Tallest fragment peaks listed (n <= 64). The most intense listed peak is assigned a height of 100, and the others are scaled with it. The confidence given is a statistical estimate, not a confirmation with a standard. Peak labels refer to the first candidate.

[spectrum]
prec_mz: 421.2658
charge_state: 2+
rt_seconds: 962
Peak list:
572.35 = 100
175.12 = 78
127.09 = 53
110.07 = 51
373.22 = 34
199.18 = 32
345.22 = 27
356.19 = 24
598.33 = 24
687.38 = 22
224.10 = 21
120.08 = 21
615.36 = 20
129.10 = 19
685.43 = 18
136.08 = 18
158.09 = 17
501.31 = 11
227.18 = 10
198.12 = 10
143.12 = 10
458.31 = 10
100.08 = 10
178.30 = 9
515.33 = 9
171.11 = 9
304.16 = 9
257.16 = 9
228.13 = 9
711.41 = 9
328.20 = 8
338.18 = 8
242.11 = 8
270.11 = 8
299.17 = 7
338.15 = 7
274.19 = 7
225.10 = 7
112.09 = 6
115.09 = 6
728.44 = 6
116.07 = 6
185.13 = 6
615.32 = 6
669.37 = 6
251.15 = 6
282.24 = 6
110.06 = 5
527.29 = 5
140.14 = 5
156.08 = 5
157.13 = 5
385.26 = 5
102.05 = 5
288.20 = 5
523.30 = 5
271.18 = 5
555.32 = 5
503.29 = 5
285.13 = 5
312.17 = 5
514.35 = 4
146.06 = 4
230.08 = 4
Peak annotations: 175.12 y1+; 373.22 y3+; 501.31 y4+; 572.35 y5+; 685.43 y6+; 158.09 y1-NH3+; 356.19 y3-NH3+; 555.32 y5-NH3+; 129.10 a1+; 112.09 immonium R-NH3
Call: [+43.0058]-ILAKPTR, probability 0.50 / ILAK[+43.0058]PTR, probability 0.30 / none of these, probability 0.20

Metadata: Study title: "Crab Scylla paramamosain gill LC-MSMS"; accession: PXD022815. Organism: Scylla paramamosain. Digested with trypsin. Fragmentation was carried out by HCD, with Orbitrap Fusion Lumos as the instrument.